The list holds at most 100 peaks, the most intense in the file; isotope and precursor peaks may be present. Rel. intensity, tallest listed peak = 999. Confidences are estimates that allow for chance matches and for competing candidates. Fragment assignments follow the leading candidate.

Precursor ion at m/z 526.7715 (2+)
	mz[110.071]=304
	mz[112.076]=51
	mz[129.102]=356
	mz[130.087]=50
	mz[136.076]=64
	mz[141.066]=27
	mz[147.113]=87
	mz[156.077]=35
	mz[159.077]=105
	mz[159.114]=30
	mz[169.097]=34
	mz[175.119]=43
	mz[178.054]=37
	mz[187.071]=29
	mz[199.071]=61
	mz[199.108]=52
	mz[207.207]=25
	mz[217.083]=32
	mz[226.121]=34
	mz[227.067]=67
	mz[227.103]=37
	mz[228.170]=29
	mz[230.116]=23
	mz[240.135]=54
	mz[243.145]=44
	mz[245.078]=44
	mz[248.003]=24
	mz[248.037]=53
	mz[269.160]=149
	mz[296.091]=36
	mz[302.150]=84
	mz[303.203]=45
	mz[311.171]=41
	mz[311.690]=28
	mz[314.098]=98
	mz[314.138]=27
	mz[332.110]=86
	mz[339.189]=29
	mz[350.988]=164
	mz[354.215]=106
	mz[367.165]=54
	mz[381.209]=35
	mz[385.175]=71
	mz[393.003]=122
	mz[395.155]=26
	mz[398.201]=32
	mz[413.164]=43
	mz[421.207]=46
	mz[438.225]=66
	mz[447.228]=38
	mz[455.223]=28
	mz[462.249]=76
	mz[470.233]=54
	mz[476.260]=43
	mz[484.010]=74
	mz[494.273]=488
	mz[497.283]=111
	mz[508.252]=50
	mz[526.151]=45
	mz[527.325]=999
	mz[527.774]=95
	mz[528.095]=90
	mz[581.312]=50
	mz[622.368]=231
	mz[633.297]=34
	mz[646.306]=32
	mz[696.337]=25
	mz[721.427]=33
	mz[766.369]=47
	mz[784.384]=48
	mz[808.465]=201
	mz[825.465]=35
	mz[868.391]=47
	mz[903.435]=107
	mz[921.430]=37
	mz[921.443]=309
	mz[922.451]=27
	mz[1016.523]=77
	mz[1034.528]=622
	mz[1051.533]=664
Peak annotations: 269.160 [y2], 494.273 [y5], 622.368 [y6], 311.690 [y6^2+], 721.427 [y7], 808.465 [y8], 462.249 [y9^2+], 245.078 [b2], 332.110 [b3], 784.384 [b8], 921.443 [b9], 227.067 [b2-18], 314.098 [b3-18], 413.164 [b4-18], 766.369 [b8-18], 903.435 [b9-18], 217.083 [a2], 226.121 [int. PGA], 354.215 [int. KPGA], 110.071 [imm. H], 922.451 [b9 isotope]
Candidate: EDSVKPGAHL, 99%
Modified residues: none; Formula: C45H73N13O16; Backbone bonds with an ion: 7 of 9; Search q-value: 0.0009; Source protein: Heterogeneous nuclear ribonucleoprotein A3 (HNRNPA3, P51991); Taxon: Homo sapiens; Termini: one end was not made by the enzyme

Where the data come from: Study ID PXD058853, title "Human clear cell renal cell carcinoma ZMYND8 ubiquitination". The sample was prepared from Homo sapiens. The enzyme used for digestion was trypsin. Source instrument: LTQ Orbitrap Elite. Where isotope peaks gave a fragment's charge, it was converted to its singly charged m/z.